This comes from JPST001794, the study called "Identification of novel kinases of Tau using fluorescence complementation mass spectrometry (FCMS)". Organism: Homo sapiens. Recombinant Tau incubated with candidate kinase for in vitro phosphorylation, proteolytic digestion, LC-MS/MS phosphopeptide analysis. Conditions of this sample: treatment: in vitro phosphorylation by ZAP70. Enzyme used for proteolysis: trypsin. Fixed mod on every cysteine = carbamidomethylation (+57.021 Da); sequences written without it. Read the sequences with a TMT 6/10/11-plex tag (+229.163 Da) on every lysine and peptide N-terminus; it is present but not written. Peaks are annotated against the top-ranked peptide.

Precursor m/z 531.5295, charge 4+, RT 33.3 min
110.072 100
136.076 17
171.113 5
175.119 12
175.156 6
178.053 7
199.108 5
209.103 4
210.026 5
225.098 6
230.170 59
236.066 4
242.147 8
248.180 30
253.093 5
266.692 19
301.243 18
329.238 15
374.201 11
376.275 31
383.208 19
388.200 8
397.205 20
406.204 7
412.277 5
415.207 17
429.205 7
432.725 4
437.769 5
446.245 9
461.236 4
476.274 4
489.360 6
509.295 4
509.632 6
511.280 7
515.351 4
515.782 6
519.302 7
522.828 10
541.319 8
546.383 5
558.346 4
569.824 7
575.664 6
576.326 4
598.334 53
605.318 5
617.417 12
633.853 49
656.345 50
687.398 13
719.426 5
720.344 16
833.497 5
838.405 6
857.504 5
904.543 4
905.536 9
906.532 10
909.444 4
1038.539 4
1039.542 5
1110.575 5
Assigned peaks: 110.072 (immonium H); 230.170 (cleaved tag); 598.334 (y(9)++); 656.345 (b(4)-CH4SO+); 633.853 (y(10)++); 376.275 (y(1)+); 266.692 (y(2)++); 301.243 (a(1)+); 136.076 (immonium Y); 720.344 (b(4)+); 329.238 (b(1)+); 687.398 (y(4)-NH3+); 541.319 (b(3)-CH4SO+); 519.302 (y(7)++); 569.824 (y(8)++); 429.205 (b(5)++); 225.098 (internal DH-CO); 412.277 (b(2)-CH4SO+); 437.769 (y(6)++); 253.093 (internal DH); 605.318 (b(3)+); 857.504 (y(6)-NH3+); 171.113 (internal GL); 515.351 (y(2)-NH3+); 476.274 (b(2)+); 209.103 (internal HA)
First choice: VM(ox)EDHAGTYGLGDRK (99%)
Elemental formula: C85[13C]8H149N23[15N]2O29S; Monoisotopic mass: 2122.0883 Da; Error: +0.3 ppm; Explained intensity: 63%; Cleavages seen: 11 of 14; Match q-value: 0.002; Source protein: Microtubule-associated protein tau (MAPT, P10636); Position in protein: 10-24; Species: Homo sapiens; Measured neutral mass: 2122.089 Da; Cleavage: one end was not made by the enzyme; Stretches of unproven order: G10-D13